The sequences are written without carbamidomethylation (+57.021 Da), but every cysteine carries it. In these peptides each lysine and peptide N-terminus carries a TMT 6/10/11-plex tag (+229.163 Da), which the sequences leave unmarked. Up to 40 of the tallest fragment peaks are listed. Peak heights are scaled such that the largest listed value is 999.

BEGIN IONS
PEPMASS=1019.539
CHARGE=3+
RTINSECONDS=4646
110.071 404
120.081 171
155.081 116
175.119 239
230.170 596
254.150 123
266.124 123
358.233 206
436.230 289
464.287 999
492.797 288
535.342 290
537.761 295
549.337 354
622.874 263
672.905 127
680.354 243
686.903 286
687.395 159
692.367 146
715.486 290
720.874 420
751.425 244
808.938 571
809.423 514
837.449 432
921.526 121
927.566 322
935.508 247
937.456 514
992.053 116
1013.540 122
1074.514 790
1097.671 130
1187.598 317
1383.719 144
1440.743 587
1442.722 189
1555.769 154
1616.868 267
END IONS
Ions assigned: 110.071: immonium H; 120.081: immonium F; 155.081: internal GP; 175.119: y1; 230.170: cleaved tag; 254.150: internal GPV; 266.124: internal HQ; 436.230: y4; 464.287: b4^2+; 492.797: b5^2+; 537.761: y9^2+; 549.337: b6^2+; 622.874: b7^2+; 680.354: y6; 686.903: b8^2+; 692.367: y12^2+; 715.486: b2; 720.874: y13^2+; 751.425: b9^2+; 808.938: b10^2+; 837.449: b11^2+; 927.566: b4; 935.508: b13^2+; 937.456: y8; 992.053: b14^2+; 1013.540: precursor-H2O^3+; 1074.514: y9; 1097.671: b6; 1187.598: y10; 1383.719: y12; 1440.743: y13; 1555.769: y14; 1616.868: b10
Best hit: QKPDGIFQEDGPVIHQEMIGGFR (prob. 0.99)
Mods: only the fixed ones; Monoisotopic mass: 3055.5955 Da

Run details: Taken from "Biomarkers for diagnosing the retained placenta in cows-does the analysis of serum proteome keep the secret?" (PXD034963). Taxonomy: Bos taurus. Sample conditions: material: serum; time: 12-24 h after calving; mixed groups: retained placenta and physiologic puerperium samples plus pooled internal standard. The proteins were cleaved with trypsin. The mass spectrometer was Q Exactive.